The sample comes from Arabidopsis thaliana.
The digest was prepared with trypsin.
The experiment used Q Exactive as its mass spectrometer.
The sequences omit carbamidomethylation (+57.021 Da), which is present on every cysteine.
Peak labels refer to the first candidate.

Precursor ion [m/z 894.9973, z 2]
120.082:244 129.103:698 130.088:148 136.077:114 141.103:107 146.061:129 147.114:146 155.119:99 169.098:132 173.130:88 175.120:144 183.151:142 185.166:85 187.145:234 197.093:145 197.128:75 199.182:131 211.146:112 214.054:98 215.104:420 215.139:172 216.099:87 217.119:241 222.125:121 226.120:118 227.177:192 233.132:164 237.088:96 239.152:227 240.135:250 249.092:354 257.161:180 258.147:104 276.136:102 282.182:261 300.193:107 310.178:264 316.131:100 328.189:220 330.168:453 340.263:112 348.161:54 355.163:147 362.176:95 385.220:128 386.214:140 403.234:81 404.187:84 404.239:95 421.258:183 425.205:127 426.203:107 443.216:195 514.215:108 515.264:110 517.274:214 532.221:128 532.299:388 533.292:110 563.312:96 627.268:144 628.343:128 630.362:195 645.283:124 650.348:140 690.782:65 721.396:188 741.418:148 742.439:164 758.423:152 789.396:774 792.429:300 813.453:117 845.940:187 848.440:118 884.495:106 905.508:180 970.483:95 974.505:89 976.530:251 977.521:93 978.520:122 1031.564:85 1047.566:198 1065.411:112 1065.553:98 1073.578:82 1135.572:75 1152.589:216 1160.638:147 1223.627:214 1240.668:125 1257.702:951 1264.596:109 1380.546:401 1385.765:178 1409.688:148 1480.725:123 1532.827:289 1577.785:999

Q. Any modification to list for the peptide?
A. No modification to report.

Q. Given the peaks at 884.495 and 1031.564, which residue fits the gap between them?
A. Observed 147.069, residue mass 147.068, matched to phenylalanine (F).

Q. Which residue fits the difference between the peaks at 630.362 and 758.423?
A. It works out to 128.061, which fits glutamine (Q) (residue mass 128.059).

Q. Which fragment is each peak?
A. y1 147.11, y3 403.23, y4 517.27, y5 630.36, y6 758.42, y8 976.53, y9 1047.57, y10 1160.64, y11 1257.70, y13 1385.77, y14 1532.83, b2 257.16, b3 404.24, b5 532.30, b7 742.44, b8 813.45, b9 884.50, b10 1031.56, y1-18 129.10, y1-17 130.09, y2-17 258.15, y3-18 385.22, y11-17 1240.67, b2-18 239.15, b2-17 240.14, b3-18 386.21, b5-17 515.26, b12-17^2+ 628.34, int. GAP 226.12, int. FGA 276.14, int. APL 282.18, immonium F 120.08

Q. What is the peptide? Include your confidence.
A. {"KQFGAPLAAFQLNQQK": "confident, 99%"}

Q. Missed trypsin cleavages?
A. Yes; the enzyme missed 1, after K1.

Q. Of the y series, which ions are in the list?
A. y1, y3, y4, y5, y6, y8, y9, y10, y11, y13 and y14.

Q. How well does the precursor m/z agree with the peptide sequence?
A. theoretical_mz=894.9914; error=+6.6 ppm.